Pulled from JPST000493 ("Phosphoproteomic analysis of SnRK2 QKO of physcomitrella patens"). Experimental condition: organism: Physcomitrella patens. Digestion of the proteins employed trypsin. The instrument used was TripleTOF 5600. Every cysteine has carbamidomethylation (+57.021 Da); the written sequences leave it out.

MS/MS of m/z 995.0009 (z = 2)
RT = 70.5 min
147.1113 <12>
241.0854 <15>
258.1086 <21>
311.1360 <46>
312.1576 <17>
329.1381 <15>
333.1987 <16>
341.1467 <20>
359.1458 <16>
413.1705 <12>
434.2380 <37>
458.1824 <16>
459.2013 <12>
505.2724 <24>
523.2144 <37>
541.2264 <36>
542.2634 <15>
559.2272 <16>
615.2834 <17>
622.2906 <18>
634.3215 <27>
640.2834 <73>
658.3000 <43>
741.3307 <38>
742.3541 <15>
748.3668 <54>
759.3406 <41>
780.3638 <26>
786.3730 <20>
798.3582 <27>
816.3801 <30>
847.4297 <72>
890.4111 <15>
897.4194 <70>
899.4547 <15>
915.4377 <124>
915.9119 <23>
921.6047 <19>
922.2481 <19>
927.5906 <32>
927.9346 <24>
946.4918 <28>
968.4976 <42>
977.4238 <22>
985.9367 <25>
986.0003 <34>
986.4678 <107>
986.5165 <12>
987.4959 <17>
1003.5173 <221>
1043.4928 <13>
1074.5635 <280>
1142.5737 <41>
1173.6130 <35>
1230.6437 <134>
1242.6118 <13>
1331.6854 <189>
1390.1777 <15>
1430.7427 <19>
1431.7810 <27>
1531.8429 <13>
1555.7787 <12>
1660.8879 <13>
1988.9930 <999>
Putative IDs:
1) EAQETVTGVAGVVNEATWK, very strong, 99%
PTMs: none
Formula: C86H137N23O31
Theoretical neutral mass: 1987.9851 Da
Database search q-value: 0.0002
Observed mass: 1987.987 Da
Cleavage: one end was not made by the enzyme
Order not shown by the fragments: E1-Q3
Marked peaks:
ion	m/z
y1	147.1113
y2	333.1987
y3	434.2380
y4	505.2724
y5	634.3215
y6	748.3668
y7	847.4297
y8	946.4918
y9	1003.5173
y10	1074.5635
y11	1173.6130
y12	1230.6437
y13	1331.6854
y14	1430.7427
b3	329.1381
b4	458.1824
b5	559.2272
b6	658.3000
b7	759.3406
b8	816.3801
b9	915.4377
b10	986.4678
b11	1043.4928
b12	1142.5737
b16	1555.7787
b3-H2O	311.1360
b5-H2O	541.2264
b6-H2O	640.2834
b7-H2O	741.3307
b8-H2O	798.3582
b9-H2O	897.4194
precursor-H2O(2+)	986.0003
precursor	1988.9930
int. QE	258.1086